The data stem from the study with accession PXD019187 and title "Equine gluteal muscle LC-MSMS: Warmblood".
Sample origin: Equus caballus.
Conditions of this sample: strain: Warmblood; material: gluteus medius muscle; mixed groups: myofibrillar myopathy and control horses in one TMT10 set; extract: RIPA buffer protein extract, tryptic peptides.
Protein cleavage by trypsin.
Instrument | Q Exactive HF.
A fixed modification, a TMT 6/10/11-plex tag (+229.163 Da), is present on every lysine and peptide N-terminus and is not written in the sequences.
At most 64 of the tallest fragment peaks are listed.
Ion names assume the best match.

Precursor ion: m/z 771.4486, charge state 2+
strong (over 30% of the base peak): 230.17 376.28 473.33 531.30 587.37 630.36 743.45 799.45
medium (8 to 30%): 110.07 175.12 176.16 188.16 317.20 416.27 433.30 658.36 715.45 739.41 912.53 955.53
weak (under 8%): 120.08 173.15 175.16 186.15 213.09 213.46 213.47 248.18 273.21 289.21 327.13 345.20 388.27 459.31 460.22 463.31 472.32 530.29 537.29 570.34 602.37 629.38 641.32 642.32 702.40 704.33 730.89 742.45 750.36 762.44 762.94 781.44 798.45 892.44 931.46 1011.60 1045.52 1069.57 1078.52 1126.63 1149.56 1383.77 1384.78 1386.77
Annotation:
376.28,y1+
473.33,y2+
587.37,y3+
702.40,y4+
799.45,y5+
912.53,y6+
1011.60,y7+
1126.63,y8+
317.20,b1+
416.27,b2+
531.30,b3+
630.36,b4+
743.45,b5+
955.53,b7+
1069.57,b8+
570.34,y3-NH3+
781.44,y5-H2O+
289.21,a1+
388.27,a2+
602.37,a4+
715.45,a5+
762.44,precursor-H2O++
762.94,precursor-NH3++
213.09,PD internal
327.13,PDN internal
230.17,intact tag
ID: SVDVIPDNPK 99%
Modified residues: only the fixed ones
Theoretical neutral mass: 1540.8867 Da
Mass error: -2.6 ppm
Intensity explained: 77%
Backbone bonds with an ion: 9 of 9
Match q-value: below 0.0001
Organism: Equus caballus
Residues the ladder does not order: none